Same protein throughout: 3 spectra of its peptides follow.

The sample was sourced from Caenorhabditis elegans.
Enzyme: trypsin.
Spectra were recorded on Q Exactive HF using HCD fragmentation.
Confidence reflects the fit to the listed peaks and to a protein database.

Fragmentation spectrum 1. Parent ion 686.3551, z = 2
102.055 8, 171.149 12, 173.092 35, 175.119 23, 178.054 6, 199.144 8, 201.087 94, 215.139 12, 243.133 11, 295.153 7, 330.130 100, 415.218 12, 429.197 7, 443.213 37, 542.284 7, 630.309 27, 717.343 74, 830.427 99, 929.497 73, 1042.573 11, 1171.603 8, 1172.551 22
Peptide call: AEEIVISGNFHR
Est. probability: 99%
Alternatives: none in contention
Marked peaks: 102.055: immonium E; 173.092: a2+; 175.119: y1+; 201.087: b2+; 215.139: int EI-CO; 243.133: int EI; 295.153: y2-NH3+; 330.130: b3+; 415.218: a4+; 443.213: b4+; 542.284: b5+; 630.309: y5+; 717.343: y6+; 830.427: y7+; 929.497: y8+; 1042.573: y9+

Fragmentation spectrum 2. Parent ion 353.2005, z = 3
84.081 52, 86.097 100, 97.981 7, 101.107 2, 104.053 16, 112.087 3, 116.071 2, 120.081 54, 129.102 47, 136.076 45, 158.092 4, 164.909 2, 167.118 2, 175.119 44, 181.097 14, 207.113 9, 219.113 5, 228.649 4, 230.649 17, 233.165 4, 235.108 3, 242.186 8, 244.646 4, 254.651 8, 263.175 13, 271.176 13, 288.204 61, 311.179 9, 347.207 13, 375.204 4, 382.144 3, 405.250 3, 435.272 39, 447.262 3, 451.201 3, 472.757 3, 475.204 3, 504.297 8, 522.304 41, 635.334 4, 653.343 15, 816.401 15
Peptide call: LKYMSFLR
Est. probability: 99%
Alternatives: none in contention
Marked peaks: 84.081: immonium K-NH3; 86.097: immonium L/I; 101.107: immonium K; 104.053: immonium M; 112.087: immonium R-NH3; 120.081: immonium F; 136.076: immonium Y; 158.092: y1-NH3+; 175.119: y1+; 207.113: int SF-CO; 235.108: int SF; 242.186: b2+; 271.176: y2-NH3+; 288.204: y2+; 382.144: int YMS; 405.250: b3+; 435.272: y3+; 472.757: y7++; 504.297: y4-H2O+; 522.304: y4+; 635.334: y5-H2O+; 653.343: y5+; 816.401: y6+

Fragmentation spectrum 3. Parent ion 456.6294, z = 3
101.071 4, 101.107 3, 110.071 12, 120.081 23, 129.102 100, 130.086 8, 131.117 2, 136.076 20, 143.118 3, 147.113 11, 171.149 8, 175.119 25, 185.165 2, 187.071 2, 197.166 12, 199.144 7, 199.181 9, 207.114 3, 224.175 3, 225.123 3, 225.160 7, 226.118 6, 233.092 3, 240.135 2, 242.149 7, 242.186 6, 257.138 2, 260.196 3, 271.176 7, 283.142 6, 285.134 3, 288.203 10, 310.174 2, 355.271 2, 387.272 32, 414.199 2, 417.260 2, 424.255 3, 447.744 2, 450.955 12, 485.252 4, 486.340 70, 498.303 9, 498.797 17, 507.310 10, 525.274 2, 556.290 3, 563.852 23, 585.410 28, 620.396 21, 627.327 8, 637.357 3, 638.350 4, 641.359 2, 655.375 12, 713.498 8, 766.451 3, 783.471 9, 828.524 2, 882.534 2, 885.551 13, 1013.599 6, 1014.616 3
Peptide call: KLLQGDKVVVLR
Est. probability: 99%
Alternatives: none in contention
Marked peaks: 101.071: immonium Q; 101.107: a1+; 171.149: int VV-CO; 175.119: y1+; 199.144: int VV; 224.175: b2-H2O+; 225.160: b2-NH3+; 242.149: int LQ; 242.186: b2+; 271.176: y2-NH3+; 288.203: y2+; 355.271: b3+; 387.272: y3+; 414.199: int LQGD; 450.955: precursor-NH3+++; 486.340: y4+; 498.303: y9-H2O++; 498.797: y9-NH3++; 507.310: y9++; 563.852: y10++; 585.410: y5+; 620.396: y11++; 638.350: b6-NH3+; 655.375: b6+; 713.498: y6+; 766.451: b7-NH3+; 783.471: b7+; 828.524: y7+; 882.534: b8+; 885.551: y8+

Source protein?
Large ribosomal subunit protein uL13 (rpl-13A, Q27389).

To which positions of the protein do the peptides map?
KLLQGDKVVVLR (27-38), AEEIVISGNFHR (39-50), LKYMSFLR (53-60).

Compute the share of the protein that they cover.
They cover 16% of the protein, 32 of its 202 residues.